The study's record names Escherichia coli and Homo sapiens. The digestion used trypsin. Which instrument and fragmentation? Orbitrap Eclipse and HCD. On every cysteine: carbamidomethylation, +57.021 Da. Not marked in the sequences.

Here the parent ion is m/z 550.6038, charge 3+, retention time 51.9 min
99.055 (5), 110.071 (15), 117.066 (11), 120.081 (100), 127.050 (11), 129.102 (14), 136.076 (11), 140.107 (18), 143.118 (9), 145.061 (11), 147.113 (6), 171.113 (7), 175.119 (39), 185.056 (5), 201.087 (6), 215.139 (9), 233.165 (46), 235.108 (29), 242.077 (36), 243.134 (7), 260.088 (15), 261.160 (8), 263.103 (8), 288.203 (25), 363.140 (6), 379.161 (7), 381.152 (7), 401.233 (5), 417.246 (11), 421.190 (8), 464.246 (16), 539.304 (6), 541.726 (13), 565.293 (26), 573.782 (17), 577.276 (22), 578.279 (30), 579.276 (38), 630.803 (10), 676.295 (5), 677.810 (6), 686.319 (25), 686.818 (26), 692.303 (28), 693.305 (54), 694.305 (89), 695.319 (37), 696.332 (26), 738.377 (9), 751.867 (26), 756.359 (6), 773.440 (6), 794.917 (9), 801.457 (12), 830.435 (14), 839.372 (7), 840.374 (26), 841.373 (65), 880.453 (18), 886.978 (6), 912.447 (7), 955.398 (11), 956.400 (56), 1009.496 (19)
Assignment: FLENHEK[+56.0262]MTSTTR
Chance of being right: 90%
Next best: none found
Mods: propionylation on K7
Formula: C70H112N20O24S
Calculated mass: 1648.7879 Da
Precursor error: +1.0 ppm
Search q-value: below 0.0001
Protein: Pre-mRNA-processing factor 40 homolog A (PRPF40A, O75400)
Residues: 470-482
Measured neutral mass: 1648.790 Da
Residues the ladder does not order: S10-T12
Peak labels:
99.055 5 ?
110.071 15 Imm-H
117.066 11 ?
120.081 100 Imm-F
127.050 11 ?
129.102 14 ?
136.076 11 ?
140.107 18 ?
143.118 9 ?
145.061 11 ?
147.113 6 ?
171.113 7 ?
175.119 39 y1
185.056 5 ?
201.087 6 ?
215.139 9 ?
233.165 46 a2
235.108 29 ?
242.077 36 ?
243.134 7 ?
260.088 15 ?
261.160 8 b2
263.103 8 ?
288.203 25 ?
363.140 6 internal-ENH-H2O
379.161 7 ?
381.152 7 internal-ENH
401.233 5 ?
417.246 11 ?
421.190 8 ?
464.246 16 y4
539.304 6 ?
541.726 13 ?
565.293 26 y5
573.782 17 y9++
577.276 22 ?
578.279 30 ?
579.276 38 ?
630.803 10 y10++
676.295 5 ?
677.810 6 ?
686.319 25 y11-H2O++
686.818 26 y11-NH3++
692.303 28 ?
693.305 54 ?
694.305 89 ?
695.319 37 y11++
696.332 26 y6
738.377 9 ?
751.867 26 y12++
756.359 6 ?
773.440 6 ?
794.917 9 ?
801.457 12 ?
830.435 14 ?
839.372 7 ?
840.374 26 ?
841.373 65 ?
880.453 18 y7
886.978 6 ?
912.447 7 ?
955.398 11 ?
956.400 56 ?
1009.496 19 y8